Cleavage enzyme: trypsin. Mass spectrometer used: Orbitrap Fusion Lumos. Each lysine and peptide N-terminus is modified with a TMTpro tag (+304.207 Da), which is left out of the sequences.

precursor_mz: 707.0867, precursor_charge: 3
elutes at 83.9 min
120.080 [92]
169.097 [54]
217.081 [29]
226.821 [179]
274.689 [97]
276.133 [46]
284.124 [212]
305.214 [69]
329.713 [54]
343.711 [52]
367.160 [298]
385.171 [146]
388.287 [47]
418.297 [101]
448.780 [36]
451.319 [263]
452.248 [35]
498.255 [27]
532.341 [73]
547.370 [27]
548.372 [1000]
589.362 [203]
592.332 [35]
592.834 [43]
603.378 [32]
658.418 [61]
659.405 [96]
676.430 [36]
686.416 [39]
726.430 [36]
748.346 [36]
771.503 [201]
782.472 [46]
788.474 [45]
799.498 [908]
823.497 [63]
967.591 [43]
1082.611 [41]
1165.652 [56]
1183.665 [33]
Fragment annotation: 451.319 = y1 | 548.372 = y2 | 274.689 = y2(2+) | 676.430 = y3 | 823.497 = y4 | 418.297 = b1 | 532.341 = b2 | 589.362 = b3 | 686.416 = b4 | 799.498 = b5 | 967.591 = b7 | 1082.611 = b8 | 1183.665 = b9 | 658.418 = y3-H2O | 659.405 = y3-NH3 | 782.472 = b5-NH3 | 1165.652 = b9-H2O | 771.503 = a5 | 169.097 = int. PA | 217.081 = int. DT | 276.133 = int. FQ | 284.124 = int. PAD | 385.171 = int. PADT | 498.255 = int. PADTL | 120.080 = immonium F | 305.214 = cleaved tag
First choice: LNGPLPADTLFQPK - 99%
Modifications: only the fixed ones
Theoretical neutral mass: 2118.2334 Da
Error: +2.3 ppm
Share of listed intensity explained: 81%
Backbone bonds with an ion: 12 of 13
Neutral mass: 2118.238 Da
Residues whose order the peaks leave open: P6-A7